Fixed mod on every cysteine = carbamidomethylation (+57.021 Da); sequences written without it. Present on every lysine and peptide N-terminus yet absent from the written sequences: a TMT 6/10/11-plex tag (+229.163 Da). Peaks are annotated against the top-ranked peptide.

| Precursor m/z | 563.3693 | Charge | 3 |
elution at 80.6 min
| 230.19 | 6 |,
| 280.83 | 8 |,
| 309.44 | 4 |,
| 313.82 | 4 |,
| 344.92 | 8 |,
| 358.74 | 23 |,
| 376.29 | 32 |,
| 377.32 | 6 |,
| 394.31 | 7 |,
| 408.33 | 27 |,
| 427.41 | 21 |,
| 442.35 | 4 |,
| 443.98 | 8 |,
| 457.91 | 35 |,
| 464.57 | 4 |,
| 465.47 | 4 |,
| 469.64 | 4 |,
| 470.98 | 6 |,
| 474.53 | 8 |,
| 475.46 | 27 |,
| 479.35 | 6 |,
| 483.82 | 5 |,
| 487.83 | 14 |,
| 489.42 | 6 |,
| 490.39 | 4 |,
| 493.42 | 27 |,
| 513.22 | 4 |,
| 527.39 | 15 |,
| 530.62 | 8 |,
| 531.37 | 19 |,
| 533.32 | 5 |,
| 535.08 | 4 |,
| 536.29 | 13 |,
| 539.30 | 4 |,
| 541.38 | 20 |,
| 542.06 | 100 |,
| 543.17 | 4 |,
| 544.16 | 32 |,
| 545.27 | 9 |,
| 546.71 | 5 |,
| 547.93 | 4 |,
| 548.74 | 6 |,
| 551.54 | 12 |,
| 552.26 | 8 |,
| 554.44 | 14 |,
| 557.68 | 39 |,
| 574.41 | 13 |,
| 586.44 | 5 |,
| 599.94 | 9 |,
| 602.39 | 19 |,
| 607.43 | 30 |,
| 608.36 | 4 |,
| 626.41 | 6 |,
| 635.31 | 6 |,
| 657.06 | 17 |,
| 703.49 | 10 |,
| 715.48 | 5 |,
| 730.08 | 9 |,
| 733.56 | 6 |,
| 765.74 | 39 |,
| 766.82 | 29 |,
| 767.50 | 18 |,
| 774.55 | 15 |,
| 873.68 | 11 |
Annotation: b2++ at 358.74, y1 at 376.29, y1 13C at 377.32, b3++ at 408.33, b4++ at 457.91, y2 at 475.46, b5++ at 493.42, y8++ at 551.54, y3 at 574.41, b7++ at 607.43, b8++ at 657.06, y4 at 703.49, y5 at 774.55, y6 at 873.68
Putative IDs:
1. KEVVAEVVK [0.99]
PTMs: only the fixed ones
Chemical formula: C69[13C]12H141N14[15N]3O20
Theoretical neutral mass: 1687.0852 Da
Precursor error: +0.5 ppm
From protein: H/ACA ribonucleoprotein complex subunit DKC1 (DKC1, O60832)
Position in protein: 425-433
Organism: Homo sapiens
Residues the ladder does not order: none

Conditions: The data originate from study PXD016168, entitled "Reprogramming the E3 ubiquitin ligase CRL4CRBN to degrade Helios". Species sampled: Homo sapiens. Conditions of this sample: run type: fraction series; strain: Jurkat; material: cells; health: T-cell acute lymphoblastic leukemia cell line; time: 4 hours; tmt channels: vehicle (DMSO) x3, ALV1 1 µM, ALV2 1 µM; fraction: 21. Protease used: trypsin. MS2 spectra: CID, acquired on Orbitrap Fusion Lumos. Low-resolution MS/MS; allow 0.5 m/z on fragment masses.